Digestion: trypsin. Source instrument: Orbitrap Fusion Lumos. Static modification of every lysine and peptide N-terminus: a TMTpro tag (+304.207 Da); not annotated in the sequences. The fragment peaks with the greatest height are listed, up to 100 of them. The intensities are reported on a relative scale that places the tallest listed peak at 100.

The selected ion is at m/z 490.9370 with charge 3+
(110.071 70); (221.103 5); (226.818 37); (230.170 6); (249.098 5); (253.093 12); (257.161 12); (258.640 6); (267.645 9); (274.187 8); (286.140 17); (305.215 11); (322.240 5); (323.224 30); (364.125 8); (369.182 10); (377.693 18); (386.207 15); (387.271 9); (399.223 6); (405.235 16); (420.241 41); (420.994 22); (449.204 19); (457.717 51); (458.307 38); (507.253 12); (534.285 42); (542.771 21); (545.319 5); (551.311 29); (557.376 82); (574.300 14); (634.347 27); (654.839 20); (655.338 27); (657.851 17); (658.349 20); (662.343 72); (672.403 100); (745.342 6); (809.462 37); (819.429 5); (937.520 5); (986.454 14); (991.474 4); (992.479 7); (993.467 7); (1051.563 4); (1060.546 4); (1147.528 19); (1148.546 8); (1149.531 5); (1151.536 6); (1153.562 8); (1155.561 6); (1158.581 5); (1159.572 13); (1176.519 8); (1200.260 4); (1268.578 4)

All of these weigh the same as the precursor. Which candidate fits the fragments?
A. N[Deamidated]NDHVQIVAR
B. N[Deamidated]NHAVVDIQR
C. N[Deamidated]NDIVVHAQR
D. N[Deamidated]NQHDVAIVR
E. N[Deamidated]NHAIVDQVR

Choice D, N[Deamidated]NQHDVAIVR.

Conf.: firm
Fragment assignments: y6 at 672.403, y5 at 557.376, b3 at 662.343, imm(H) at 110.071, b5^2 at 457.717, b2 at 534.285, b1 at 420.241, y4 at 458.307, y7 at 809.462, a3 at 634.347, b7^2 at 542.771, b5-NH3^2 at 449.204, internal DVA at 286.140, y7^2 at 405.235, b6^2 at 507.253, internal HD at 253.093, y2-NH3 at 257.161, whole tag at 305.215, y3 at 387.271, y2 at 274.187, internal DVAI at 399.223, y8 at 937.520, y9 at 1051.563